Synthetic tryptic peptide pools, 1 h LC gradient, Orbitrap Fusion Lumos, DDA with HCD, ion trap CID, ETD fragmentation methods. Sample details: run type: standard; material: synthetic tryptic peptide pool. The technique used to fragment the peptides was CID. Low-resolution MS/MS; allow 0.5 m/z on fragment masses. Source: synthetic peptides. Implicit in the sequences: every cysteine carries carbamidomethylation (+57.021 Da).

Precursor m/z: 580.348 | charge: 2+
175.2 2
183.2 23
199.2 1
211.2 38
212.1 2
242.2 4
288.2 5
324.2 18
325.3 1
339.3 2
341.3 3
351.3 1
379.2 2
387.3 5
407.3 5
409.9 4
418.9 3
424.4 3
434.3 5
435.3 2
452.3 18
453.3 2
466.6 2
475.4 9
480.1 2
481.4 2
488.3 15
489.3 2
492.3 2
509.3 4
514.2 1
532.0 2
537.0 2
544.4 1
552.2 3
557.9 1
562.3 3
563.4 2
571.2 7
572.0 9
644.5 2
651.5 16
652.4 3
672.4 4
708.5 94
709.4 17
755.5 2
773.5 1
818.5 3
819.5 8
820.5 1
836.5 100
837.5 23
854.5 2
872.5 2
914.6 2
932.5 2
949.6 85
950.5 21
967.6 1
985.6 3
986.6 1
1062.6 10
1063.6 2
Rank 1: PLIQGYTVLR (99%)
Molecular formula: C54H90N14O14; Calculated mass: 1158.6761 Da; Explained intensity: 89%; Order taken from the database: none
Peak labels:
- 175.2: y1 +R
- 288.2: y2 +L
- 387.3: y3 +V
- 488.3: y4 +T
- 651.5: y5 +Y
- 708.5: y6 +G
- 836.5: y7 +Q
- 418.9: y7(2+)
- 949.6: y8 +I
- 475.4: y8(2+)
- 1062.6: y9 +L
- 532.0: y9(2+)
- 211.2: b2 +PL
- 324.2: b3 +I
- 452.3: b4 +Q
- 509.3: b5 +G
- 672.4: b6 +Y
- 773.5: b7 +T
- 872.5: b8 +V
- 985.6: b9 +L
- 818.5: y7-H2O
- 819.5: y7-NH3
- 409.9: y7-H2O(2+)
- 434.3: b4-H2O
- 854.5: b8-H2O
- 183.2: a2
- 424.4: a4
- 644.5: a6
- 453.3: b4 isotope
- 489.3: y4 isotope
- 652.4: y5 isotope
- 709.4: y6 isotope
- 820.5: y7-NH3 isotope
- 837.5: y7 isotope
- 950.5: y8 isotope
- 986.6: b9 isotope
- 1063.6: y9 isotope